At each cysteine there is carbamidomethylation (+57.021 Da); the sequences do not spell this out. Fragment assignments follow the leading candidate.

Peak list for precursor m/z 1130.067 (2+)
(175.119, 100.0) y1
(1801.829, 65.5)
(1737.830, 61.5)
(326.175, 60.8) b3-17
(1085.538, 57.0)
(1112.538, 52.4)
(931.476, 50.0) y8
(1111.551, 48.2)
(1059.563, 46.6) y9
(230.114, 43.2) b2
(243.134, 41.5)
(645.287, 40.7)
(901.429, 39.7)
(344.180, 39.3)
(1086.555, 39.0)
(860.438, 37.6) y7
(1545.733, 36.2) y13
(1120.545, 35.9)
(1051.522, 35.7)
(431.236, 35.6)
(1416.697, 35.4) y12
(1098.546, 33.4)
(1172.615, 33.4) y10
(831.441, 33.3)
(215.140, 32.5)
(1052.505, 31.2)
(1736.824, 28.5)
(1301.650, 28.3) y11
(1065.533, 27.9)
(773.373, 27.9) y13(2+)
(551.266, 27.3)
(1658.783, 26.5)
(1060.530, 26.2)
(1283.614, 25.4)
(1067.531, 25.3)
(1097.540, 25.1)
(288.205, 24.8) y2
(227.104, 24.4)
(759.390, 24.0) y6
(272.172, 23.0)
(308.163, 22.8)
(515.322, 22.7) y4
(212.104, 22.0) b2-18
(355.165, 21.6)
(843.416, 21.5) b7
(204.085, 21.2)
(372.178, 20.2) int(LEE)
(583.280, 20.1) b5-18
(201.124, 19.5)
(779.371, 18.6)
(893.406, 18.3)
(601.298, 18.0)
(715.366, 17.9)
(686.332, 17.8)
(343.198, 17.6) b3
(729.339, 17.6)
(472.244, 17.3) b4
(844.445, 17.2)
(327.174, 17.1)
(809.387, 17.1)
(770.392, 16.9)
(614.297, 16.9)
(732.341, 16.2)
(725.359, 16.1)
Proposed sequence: TQLEELEDELQATEDAK[Formyl]LR
ID confidence: good
Modified residues: formylation on K17
Chemical formula: C94H155N25O39
Calculated monoisotopic mass: 2258.0914 Da
Observed mass: 2258.119 Da

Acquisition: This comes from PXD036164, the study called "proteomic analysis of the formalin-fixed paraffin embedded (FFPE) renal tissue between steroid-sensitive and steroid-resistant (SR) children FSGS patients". Origin (species): Homo sapiens. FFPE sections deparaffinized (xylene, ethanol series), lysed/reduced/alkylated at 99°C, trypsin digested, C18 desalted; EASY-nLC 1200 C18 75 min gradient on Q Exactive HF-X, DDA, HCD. Proteolytic enzyme: trypsin. Fragmentation method: HCD.